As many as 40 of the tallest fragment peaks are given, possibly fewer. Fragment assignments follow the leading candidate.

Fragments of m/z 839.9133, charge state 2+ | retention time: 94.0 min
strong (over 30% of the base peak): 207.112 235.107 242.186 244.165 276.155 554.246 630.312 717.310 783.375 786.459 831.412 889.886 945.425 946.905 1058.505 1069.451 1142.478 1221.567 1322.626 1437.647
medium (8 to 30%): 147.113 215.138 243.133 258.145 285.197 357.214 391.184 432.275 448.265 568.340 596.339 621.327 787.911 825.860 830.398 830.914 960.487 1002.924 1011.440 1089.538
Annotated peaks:
147.11	y(1) +K
276.16	y(2) +E
391.18	y(3) +D
554.25	y(4) +Y
717.31	y(5) +Y
830.40	y(6) +L
945.43	y(7) +D
1058.51	y(8) +L
1221.57	y(9) +Y
1322.63	y(10) +T
1437.65	y(11) +D
783.38	y(12)^2 +K
242.19	b(2) +IK
357.21	b(3) +D
621.33	b(5) +TY
258.15	y(2)-H2O
830.91	parent-H2O^2
831.41	parent-NH3^2
Sequences that fit:
1. IKDTYLDLYYDEK (confidence 99%)
Modified residues: none
Elemental formula: C78H115N15O26
Monoisotopic mass: 1677.8138 Da
Error: -1.0 ppm
Matched intensity: 54%
Bond coverage: 12 of 12
Organism: [Clostridium] asparagiforme
Neutral mass: 1677.812 Da
Order not fixed by the main ion series: none

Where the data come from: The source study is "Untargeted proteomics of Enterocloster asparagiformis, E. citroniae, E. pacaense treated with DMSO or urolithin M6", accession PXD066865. Sample conditions: material: cell lysate; treatment: vehicle (DMSO); time: 4 h. Peptides were generated by digestion with trypsin. The instrument in this experiment was Orbitrap Fusion.